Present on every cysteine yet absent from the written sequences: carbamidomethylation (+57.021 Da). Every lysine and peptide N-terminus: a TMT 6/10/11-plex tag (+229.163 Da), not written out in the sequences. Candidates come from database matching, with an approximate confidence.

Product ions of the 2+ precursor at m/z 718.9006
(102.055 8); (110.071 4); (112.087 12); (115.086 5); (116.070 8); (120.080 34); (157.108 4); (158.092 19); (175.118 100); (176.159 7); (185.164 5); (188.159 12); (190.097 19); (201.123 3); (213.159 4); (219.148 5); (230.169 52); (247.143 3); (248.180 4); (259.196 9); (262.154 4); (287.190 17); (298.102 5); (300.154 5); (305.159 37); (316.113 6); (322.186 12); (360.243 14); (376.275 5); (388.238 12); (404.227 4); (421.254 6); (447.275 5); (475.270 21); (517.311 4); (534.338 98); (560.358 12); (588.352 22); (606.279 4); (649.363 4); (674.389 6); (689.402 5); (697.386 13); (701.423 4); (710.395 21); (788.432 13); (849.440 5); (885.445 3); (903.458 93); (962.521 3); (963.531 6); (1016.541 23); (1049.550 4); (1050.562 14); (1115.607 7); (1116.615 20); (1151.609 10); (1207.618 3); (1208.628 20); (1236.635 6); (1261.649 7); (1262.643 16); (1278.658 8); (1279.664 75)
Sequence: GTSIEADLVFR (0.99)
Modifications: only the fixed ones
Monoisotopic mass: 1435.7874 Da
Intensity explained: 69%
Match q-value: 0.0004
Protein: Ferroptosis suppressor protein 1 (NEMVEDRAFT_v1g162458, A7RTD8)
Organism: Nematostella vectensis
Neutral mass: 1435.787 Da
Ion assignments:
(102.055 8) "imm E"; (110.071 4) "unassigned"; (112.087 12) "imm R-NH3"; (115.086 5) "unassigned"; (116.070 8) "unassigned"; (120.080 34) "imm F"; (157.108 4) "y1-H2O"; (158.092 19) "y1-NH3"; (175.118 100) "y1"; (176.159 7) "unassigned"; (185.164 5) "int LV-CO"; (188.159 12) "unassigned"; (190.097 19) "unassigned"; (201.123 3) "int SI"; (213.159 4) "int LV"; (219.148 5) "int VF-CO"; (230.169 52) "intact tag"; (247.143 3) "int VF"; (248.180 4) "unassigned"; (259.196 9) "a1"; (262.154 4) "unassigned"; (287.190 17) "b1"; (298.102 5) "int EAD-H2O"; (300.154 5) "int ADL"; (305.159 37) "y2-NH3"; (316.113 6) "int EAD"; (322.186 12) "y2"; (360.243 14) "a2"; (376.275 5) "unassigned"; (388.238 12) "b2"; (404.227 4) "y3-NH3"; (421.254 6) "y3"; (447.275 5) "a3"; (475.270 21) "b3"; (517.311 4) "y4-NH3"; (534.338 98) "y4"; (560.358 12) "a4"; (588.352 22) "b4"; (606.279 4) "unassigned"; (649.363 4) "y5"; (674.389 6) "unassigned"; (689.402 5) "unassigned"; (697.386 13) "unassigned"; (701.423 4) "unassigned"; (710.395 21) "unassigned"; (788.432 13) "b6"; (849.440 5) "y7"; (885.445 3) "b7-H2O"; (903.458 93) "b7"; (962.521 3) "y8"; (963.531 6) "unassigned"; (1016.541 23) "b8"; (1049.550 4) "y9"; (1050.562 14) "unassigned"; (1115.607 7) "b9"; (1116.615 20) "unassigned"; (1151.609 10) "unassigned"; (1207.618 3) "unassigned"; (1208.628 20) "unassigned"; (1236.635 6) "unassigned"; (1261.649 7) "unassigned"; (1262.643 16) "unassigned"; (1278.658 8) "unassigned"; (1279.664 75) "unassigned"

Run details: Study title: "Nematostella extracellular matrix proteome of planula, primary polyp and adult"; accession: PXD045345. Source organism: Nematostella vectensis. The sample: material: decellularized mesoglea (extracellular matrix). The proteins had been digested by trypsin. Instrument: Q Exactive.